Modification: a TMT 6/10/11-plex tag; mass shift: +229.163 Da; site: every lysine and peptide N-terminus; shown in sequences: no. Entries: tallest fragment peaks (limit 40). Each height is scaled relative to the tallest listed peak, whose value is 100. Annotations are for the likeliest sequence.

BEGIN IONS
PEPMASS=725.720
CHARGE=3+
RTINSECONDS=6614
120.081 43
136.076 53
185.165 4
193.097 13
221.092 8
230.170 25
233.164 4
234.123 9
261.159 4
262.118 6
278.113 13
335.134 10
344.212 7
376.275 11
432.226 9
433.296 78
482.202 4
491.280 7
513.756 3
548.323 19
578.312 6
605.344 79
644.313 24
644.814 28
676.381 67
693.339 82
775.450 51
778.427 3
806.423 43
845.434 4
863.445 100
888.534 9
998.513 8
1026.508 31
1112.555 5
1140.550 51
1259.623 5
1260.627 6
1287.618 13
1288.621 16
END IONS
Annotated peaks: 376.28 (y1), 433.30 (y2), 548.32 (y3), 605.34 (y4), 676.38 (y5), 775.45 (y6), 888.53 (y7), 344.21 (b1), 491.28 (b2), 578.31 (b3), 693.34 (b4), 806.42 (b5), 863.45 (b6), 1026.51 (b7), 1140.55 (b8), 1287.62 (b9), 845.43 (b6-H2O), 778.43 (a5), 998.51 (a7), 1112.56 (a8), 1259.62 (a9), 193.10 (int(GY-CO)), 221.09 (int(GY)), 233.16 (int(FI-CO)), 234.12 (int(NF-CO)), 261.16 (int(FI)), 262.12 (int(NF)), 278.11 (int(YN)), 335.13 (int(GYN)), 482.20 (int(GYNF)), 120.08 (Imm-F), 136.08 (Imm-Y), 230.17 (intact tag), 1260.63 (a9 iso1), 1288.62 (b9 iso1)
Suggested sequence: NFSDIGYNFIVAGDGK - very strong
Formula: C94[13C]8H153N21[15N]2O29 | Monoisotopic mass: 2174.1414 Da | Matched intensity: 93% | Source protein: Peptidoglycan-recognition protein SB1 (PGRP-SB1, Q70PY2) | Protein positions: 84-99 | Residues the ladder does not order: none

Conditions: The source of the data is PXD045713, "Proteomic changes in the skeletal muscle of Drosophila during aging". The material is from Drosophila melanogaster. Conditions of this sample: run type: fraction series; strain: w1118; material: thorax (skeletal muscle), male; mixed conditions: age 1 week and 8 weeks; fraction: 1. The peptides come from proteins digested with trypsin. Recorded with HCD fragmentation (instrument: Orbitrap Fusion).